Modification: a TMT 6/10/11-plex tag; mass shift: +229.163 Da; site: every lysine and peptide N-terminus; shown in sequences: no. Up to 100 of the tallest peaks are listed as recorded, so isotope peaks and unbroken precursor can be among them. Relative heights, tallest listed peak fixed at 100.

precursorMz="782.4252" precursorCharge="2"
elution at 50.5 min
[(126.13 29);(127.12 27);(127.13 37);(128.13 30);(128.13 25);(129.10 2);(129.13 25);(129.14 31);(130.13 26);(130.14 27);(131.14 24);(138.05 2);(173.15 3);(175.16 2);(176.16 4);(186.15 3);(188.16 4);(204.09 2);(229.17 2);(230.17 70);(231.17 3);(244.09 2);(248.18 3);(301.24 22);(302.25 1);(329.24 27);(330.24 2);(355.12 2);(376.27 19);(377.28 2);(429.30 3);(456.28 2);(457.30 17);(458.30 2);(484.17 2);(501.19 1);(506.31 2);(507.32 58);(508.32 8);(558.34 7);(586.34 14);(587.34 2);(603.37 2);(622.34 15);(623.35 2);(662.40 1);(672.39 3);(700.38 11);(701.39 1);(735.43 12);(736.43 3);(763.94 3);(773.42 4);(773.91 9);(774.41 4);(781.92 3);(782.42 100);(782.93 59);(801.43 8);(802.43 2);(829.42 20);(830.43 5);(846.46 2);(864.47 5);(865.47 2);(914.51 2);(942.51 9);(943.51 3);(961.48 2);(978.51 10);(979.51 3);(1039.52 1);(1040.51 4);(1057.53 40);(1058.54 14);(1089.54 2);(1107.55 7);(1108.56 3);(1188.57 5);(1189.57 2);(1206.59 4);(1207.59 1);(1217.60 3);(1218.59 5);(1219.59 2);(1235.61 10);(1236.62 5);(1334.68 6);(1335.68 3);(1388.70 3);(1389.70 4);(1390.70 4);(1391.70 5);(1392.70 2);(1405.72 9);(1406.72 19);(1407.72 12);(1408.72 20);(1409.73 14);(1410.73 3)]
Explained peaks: 126.13 tag reporter; 127.12 tag reporter; 127.13 tag reporter; 128.13 tag reporter; 128.13 tag reporter; 129.13 tag reporter; 129.14 tag reporter; 130.13 tag reporter; 130.14 tag reporter; 131.14 tag reporter; 230.17 whole tag; 231.17 whole tag M+1; 244.09 int EN; 301.24 a1; 302.25 a1 M+1; 329.24 b1; 330.24 b1 M+1; 376.27 y1; 377.28 y1 M+1; 429.30 a2; 457.30 b2; 458.30 b2 M+1; 501.19 int QENE; 507.32 y2; 508.32 y2 M+1; 558.34 a3; 586.34 b3; 587.34 b3 M+1; 622.34 y3; 623.35 y3 M+1; 672.39 a4; 700.38 b4; 701.39 b4 M+1; 735.43 y4; 736.43 y4 M+1; 773.42 prec-H2O 2+; 773.91 prec-NH3 2+; 774.41 prec-NH3 2+ M+1; 782.42 prec 2+; 782.93 prec 2+ M+1; 801.43 a5; 802.43 a5 M+1; 829.42 b5; 830.43 b5 M+1; 846.46 y5-H2O; 864.47 y5; 865.47 y5 M+1; 914.51 a6; 942.51 b6; 943.51 b6 M+1; 961.48 y6-NH3; 978.51 y6; 979.51 y6 M+1; 1039.52 b7-H2O; 1040.51 b7-NH3; 1057.53 b7; 1058.54 b7 M+1; 1089.54 y7-H2O; 1107.55 y7; 1108.56 y7 M+1; 1188.57 b8; 1189.57 b8 M+1; 1217.60 y8-H2O; 1218.59 y8-NH3; 1219.59 y8-NH3 M+1; 1235.61 y8; 1236.62 y8 M+1
Best hit: VQENELDMK
Estimated confidence: confident, 99%
Modified residues: only the fixed ones | Formula: C61[13C]8H116N14[15N]2O22S | Theoretical neutral mass: 1562.8380 Da | Precursor mass error: -1.4 ppm | Bond coverage: 8 of 8 | Order not shown by the fragments: none

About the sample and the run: Source organism: Drosophila melanogaster. Protein digestion was performed with trypsin. Mass spectrometer Orbitrap Fusion, fragmentation HCD.